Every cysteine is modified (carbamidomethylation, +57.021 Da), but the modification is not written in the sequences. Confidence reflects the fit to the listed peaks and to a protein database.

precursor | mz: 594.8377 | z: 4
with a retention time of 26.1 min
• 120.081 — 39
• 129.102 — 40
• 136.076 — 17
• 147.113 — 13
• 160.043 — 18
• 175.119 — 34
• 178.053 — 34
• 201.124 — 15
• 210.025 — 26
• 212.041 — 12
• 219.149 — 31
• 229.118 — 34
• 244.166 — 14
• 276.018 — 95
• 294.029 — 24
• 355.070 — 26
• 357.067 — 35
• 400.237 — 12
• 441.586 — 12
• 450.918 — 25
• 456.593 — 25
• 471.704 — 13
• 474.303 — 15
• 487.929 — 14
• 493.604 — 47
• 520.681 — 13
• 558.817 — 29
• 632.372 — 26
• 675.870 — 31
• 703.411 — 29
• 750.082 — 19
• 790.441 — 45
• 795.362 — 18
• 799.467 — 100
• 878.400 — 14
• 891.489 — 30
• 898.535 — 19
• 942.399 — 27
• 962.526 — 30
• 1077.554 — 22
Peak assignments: 175.119 (y1), 474.303 (y4), 799.467 (y7), 400.237 (y7^2), 898.535 (y8), 750.082 (y22^3), 558.817 (b12^2), 675.870 (b14^2), 450.918 (b14^3), 493.604 (b15^3)
Rank 1: KGQGRPGPLAPGPHQVPLDLVSR (fairly confident)
Mass error: +1.3 ppm
Matched intensity: 30%
Bonds covered: 7 of 22
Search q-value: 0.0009
Protein's organism: Homo sapiens
Observed mass: 2375.322 Da
Order taken from the database: G2-G12, P13-H14, P17-D19, L20-S22
Probably co-isolated: IDATSASVLASR/2 at m/z 595.82, with 229.118 (b2), 632.372 (y6), 703.411 (y7), 790.441 (y8), 891.489 (y9), 962.526 (y10), 1077.554 (y11)

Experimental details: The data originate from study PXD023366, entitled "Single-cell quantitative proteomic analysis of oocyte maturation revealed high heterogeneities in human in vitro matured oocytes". The biological material was derived from Homo sapiens. The proteins underwent trypsin digestion. The mass spectrometer used was Q Exactive HF, with HCD as the fragmentation method.